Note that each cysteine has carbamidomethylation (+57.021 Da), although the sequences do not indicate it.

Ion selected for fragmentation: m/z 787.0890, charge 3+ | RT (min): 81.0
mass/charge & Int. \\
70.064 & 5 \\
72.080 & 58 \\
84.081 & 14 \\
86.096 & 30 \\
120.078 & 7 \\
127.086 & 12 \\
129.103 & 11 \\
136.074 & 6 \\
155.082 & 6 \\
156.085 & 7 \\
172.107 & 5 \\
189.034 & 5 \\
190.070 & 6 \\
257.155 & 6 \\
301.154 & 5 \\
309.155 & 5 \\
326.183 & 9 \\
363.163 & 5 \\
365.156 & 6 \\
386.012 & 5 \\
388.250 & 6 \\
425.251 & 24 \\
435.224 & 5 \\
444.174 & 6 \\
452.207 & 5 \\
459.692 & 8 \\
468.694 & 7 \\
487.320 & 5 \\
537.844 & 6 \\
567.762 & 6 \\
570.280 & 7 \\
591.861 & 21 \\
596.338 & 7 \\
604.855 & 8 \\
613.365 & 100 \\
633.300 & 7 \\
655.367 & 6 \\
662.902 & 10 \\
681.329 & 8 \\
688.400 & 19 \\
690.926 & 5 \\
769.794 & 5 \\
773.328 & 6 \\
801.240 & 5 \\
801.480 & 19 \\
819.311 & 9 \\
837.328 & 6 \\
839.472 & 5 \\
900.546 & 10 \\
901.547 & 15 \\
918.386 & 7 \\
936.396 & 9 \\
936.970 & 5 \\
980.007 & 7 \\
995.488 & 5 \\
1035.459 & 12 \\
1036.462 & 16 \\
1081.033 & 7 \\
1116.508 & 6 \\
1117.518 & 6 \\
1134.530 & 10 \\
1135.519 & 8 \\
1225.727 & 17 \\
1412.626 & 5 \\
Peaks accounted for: 388.25 is y3 +LQK | 487.32 is y4 +V | 688.40 is y7 +GSG | 801.48 is y8 +L | 900.55 is y9 +V | 1225.73 is y12 +PGK(carb) | 613.37 is y12²⁺ | 662.90 is y13²⁺ +V | 363.16 is b3 +YAQ | 837.33 is b7 | 936.40 is b8 +V | 1035.46 is b9 +V | 1134.53 is b10 +V | 936.97 is b18²⁺ | 129.10 is y1-H2O | 604.86 is y12-NH3²⁺ | 819.31 is b7-H2O | 918.39 is b8-H2O | 1116.51 is b10-H2O | 1117.52 is b10-NH3 | 127.09 is internal PG-CO | 155.08 is internal PG | 326.18 is internal PGK(carb) | 425.25 is internal VPGK(carb) | 444.17 is internal AQED | 70.06 is immonium P | 72.08 is immonium V | 84.08 is immonium K-NH3 | 86.10 is immonium L/I | 136.07 is immonium Y
Possible identities:
  YAQEDETVVVPGK(carb)VLGSGVLQK (40%)
  other (60%)

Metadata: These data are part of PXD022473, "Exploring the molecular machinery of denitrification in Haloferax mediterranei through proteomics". The origin of the sample is Haloferax mediterranei ATCC 33500. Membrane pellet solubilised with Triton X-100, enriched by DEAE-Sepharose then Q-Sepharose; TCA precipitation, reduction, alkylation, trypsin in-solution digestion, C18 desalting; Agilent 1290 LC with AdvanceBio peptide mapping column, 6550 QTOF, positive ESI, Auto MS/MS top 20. Experimental condition: strain: R-4 (ATCC 33500); material: membrane fraction (detergent micelles); genotype: wild type; treatment: anaerobic with 50 mM nitrate (denitrifying); time: 6 days anaerobic incubation; medium: 20% salt water with 0.5% yeast extract; extract: Triton X-100 solubilised membrane proteins; method: reversed-phase peptide LC, positive ESI QTOF, Auto MS/MS. Protein digestion was performed with trypsin. Fragmented by CID.